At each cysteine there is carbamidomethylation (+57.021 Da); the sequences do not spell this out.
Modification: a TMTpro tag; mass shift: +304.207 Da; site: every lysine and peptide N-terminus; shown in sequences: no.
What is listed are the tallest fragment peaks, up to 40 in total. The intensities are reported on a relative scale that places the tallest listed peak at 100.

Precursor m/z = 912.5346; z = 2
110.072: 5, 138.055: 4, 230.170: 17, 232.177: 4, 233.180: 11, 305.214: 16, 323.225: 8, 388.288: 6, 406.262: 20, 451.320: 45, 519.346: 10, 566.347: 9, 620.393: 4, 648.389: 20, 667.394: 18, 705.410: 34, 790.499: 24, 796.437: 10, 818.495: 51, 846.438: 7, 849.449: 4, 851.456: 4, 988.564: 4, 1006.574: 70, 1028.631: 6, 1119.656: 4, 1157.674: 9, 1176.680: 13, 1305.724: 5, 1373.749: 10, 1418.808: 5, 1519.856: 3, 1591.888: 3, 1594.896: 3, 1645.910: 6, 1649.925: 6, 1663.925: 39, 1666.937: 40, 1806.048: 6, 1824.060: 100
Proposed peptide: TLEGLPLETDK
Estimated confidence: 99%
Molecular formula: C69[13C]14H140N14[15N]4O26; Calculated mass: 1823.0537 Da; Precursor error: +0.5 ppm; Share of listed intensity explained: 73%; Bond coverage: 9 of 10; Species: Python bivittatus; Precursor neutral mass: 1823.055 Da; Residues the ladder does not order: P6-L7
Assignments: 305.21 tag ion | 406.26 b1 | 451.32 y1 | 519.35 b2 | 566.35 y2 | 620.39 a3 | 648.39 b3 | 667.39 y3 | 705.41 b4 | 790.50 a5 | 796.44 y4 | 818.50 b5 | 988.56 y6-18 | 1006.57 y6 | 1028.63 b7 | 1119.66 y7 | 1157.67 b8 | 1176.68 y8 | 1305.72 y9 | 1373.75 b10 | 1418.81 y10 | 1824.06 precursor

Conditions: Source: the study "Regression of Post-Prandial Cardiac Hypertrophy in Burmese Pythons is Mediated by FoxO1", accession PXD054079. Organism: Python bivittatus. Experimental condition: material: heart ventricle tissue; mixed: pooled feeding timepoints (TMT multiplex). Proteins were digested with trypsin. Spectra from Q Exactive HF-X. The peak lists were processed by MaxQuant, which moves fragments of known charge to their 1+ m/z.